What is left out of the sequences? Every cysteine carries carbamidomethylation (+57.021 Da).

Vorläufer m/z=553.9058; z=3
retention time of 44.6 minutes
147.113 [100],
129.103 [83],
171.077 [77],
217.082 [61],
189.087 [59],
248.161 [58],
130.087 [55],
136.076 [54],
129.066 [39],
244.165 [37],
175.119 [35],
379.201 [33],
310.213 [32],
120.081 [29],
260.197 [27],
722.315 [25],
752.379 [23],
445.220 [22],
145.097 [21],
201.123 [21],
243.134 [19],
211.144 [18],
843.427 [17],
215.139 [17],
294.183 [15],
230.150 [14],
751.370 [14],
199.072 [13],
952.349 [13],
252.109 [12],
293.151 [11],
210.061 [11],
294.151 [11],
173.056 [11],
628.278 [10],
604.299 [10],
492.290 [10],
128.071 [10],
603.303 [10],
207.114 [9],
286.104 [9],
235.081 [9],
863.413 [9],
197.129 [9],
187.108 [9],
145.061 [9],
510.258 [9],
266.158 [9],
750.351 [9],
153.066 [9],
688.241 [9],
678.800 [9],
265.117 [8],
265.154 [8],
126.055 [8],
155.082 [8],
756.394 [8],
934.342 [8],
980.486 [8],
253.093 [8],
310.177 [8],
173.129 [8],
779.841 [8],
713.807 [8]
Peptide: TDSTCN[Deamidated]HSTYIMTK (almost certain)
Modified residues: deamidation on N6
Calculated monoisotopic mass: 1658.6916 Da
Matched intensity: 48%
Bonds covered: 10 of 13
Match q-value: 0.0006
Observed mass: 1658.696 Da
Residues the ladder does not order: T1-D2, C5-N6, T9-Y10
Matched peaks: 147.113 y_1 | 129.103 y_1-H2O | 217.082 b_2 | 189.087 a_2 | 248.161 y_2 | 130.087 y_1-NH3 | 136.076 imm Y | 379.201 y_3 | 722.315 y_12++ | 843.427 y_7 | 230.150 y_2-H2O | 199.072 b_2-H2O | 628.278 y_10++ | 492.290 y_4 | 286.104 b_3-H2O | 678.800 y_11++ | 265.117 int(TY) | 756.394 y_6 | 980.486 y_8 | 253.093 int(N[Deamidated]H) | 713.807 y_12-NH3++

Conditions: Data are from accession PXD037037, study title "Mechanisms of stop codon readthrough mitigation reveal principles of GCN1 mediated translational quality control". The study's record names Caenorhabditis elegans and Homo sapiens. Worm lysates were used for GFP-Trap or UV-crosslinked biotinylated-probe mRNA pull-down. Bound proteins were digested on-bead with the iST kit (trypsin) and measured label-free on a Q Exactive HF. Digested with trypsin. Recorded with HCD fragmentation (instrument: Q Exactive HF).